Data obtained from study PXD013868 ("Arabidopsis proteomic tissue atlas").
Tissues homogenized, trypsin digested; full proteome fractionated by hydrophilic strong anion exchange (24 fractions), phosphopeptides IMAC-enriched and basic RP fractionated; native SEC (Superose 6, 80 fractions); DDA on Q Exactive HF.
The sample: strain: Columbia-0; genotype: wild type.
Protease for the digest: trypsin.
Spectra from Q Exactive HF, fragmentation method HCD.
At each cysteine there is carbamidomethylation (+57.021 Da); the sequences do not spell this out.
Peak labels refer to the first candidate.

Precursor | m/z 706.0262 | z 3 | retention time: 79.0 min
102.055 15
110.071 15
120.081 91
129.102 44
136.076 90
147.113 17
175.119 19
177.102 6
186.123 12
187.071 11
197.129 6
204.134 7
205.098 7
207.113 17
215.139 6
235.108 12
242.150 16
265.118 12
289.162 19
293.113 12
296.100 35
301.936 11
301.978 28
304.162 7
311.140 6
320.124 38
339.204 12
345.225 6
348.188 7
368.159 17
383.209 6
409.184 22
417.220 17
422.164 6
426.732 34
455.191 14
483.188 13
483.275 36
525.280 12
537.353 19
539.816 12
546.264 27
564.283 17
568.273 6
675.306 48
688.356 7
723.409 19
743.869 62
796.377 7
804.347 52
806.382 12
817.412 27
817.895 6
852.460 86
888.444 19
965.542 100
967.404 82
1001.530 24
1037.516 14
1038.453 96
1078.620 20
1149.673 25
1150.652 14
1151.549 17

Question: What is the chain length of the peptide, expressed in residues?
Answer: Number of residues: 18.

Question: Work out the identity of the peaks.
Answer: 175.119: y1 +R, 289.162: y2 +N, 417.220: y3 +Q, 546.264: y4 +E, 675.306: y5 +E, 804.347: y6 +E, 967.404: y7 +Y, 1038.453: y8 +A, 537.353: b5, 723.409: b7 +GE, 852.460: b8 +E, 426.732: b8^2+, 965.542: b9 +L, 483.275: b9^2+, 1078.620: b10 +I, 539.816: b10^2+, 1149.673: b11 +A, 265.118: y4-NH3^2+, 120.081: b2-NH3^2+, 187.071: GE internal, 197.129: VP internal, 207.113: AY-CO internal, 235.108: AY internal, 242.150: LAG internal, 293.113: YE internal, 339.204: PLAG internal, 102.055: Imm-E, 136.076: Imm-Y

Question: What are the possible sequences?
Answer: RVPLAGEELIAYEEEQNR (almost certain, 99%)

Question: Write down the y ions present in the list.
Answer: y1, y2, y3, y4, y5, y6, y7 and y8.

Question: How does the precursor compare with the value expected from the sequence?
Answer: From the calculated m/z, 706.0272, an error of -1.4 ppm follows.

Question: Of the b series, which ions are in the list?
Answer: b5, b7, b8, b9, b10 and b11.

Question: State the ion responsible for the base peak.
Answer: mz=965.542; ion=b9; description=the first 9 residues (RVPLAGEEL), charge 1+